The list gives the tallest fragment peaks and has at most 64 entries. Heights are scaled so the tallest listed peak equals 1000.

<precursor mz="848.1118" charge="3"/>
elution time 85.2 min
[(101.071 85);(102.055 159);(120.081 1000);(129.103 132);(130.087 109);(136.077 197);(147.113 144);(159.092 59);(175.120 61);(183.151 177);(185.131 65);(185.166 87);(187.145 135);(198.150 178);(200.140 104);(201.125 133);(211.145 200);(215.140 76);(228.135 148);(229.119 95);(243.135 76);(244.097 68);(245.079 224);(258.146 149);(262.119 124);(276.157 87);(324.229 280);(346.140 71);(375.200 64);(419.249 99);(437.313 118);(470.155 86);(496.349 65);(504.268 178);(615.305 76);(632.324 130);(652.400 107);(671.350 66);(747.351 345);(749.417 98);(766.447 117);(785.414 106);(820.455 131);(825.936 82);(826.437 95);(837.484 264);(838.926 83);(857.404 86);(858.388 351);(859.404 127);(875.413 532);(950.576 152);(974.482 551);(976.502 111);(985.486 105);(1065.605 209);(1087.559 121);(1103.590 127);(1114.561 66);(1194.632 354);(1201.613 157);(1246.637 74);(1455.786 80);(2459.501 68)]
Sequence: PLLLSQNALDEFNLVQDQDLEK, 99%
Mods: none
Chemical formula: C112H180N28O39
Precursor mass error: +6.8 ppm
Bond coverage: 18 of 21
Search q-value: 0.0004
Protein: Protein adenylyltransferase SelO, mitochondrial (FMP40, Q08968)
Precursor neutral mass: 2541.314 Da
Peak labels:
[(101.071 85) imm Q;(102.055 159) imm E;(120.081 1000) imm F;(129.103 132) y1-H2O;(130.087 109) y1-NH3;(136.077 197) unassigned;(147.113 144) y1;(159.092 59) unassigned;(175.120 61) unassigned;(183.151 177) a2;(185.131 65) unassigned;(185.166 87) unassigned;(187.145 135) unassigned;(198.150 178) unassigned;(200.140 104) internal-NL-CO;(201.125 133) internal-LS;(211.145 200) b2;(215.140 76) internal-LE-CO;(228.135 148) internal-NL;(229.119 95) internal-LD;(243.135 76) internal-LE;(244.097 68) unassigned;(245.079 224) internal-DE;(258.146 149) y2-H2O;(262.119 124) internal-FN;(276.157 87) y2;(324.229 280) b3;(346.140 71) unassigned;(375.200 64) unassigned;(419.249 99) unassigned;(437.313 118) b4;(470.155 86) unassigned;(496.349 65) unassigned;(504.268 178) y4;(615.305 76) y5-NH3;(632.324 130) y5;(652.400 107) b6;(671.350 66) unassigned;(747.351 345) y6;(749.417 98) b7-NH3;(766.447 117) b7;(785.414 106) unassigned;(820.455 131) b8-NH3;(825.936 82) unassigned;(826.437 95) unassigned;(837.484 264) b8;(838.926 83) unassigned;(857.404 86) y7-H2O;(858.388 351) y7-NH3;(859.404 127) unassigned;(875.413 532) y7;(950.576 152) b9;(974.482 551) y8;(976.502 111) unassigned;(985.486 105) unassigned;(1065.605 209) b10;(1087.559 121) y9;(1103.590 127) unassigned;(1114.561 66) unassigned;(1194.632 354) b11;(1201.613 157) y10;(1246.637 74) unassigned;(1455.786 80) unassigned;(2459.501 68) unassigned]

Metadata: Sampled organism(s): Saccharomyces cerevisiae. The sample: material: mitochondria; genotype: wild type; method: Orbitrap Exploris 480, DDA positive mode. The proteins were cleaved with trypsin. Fragment ions were generated by HCD.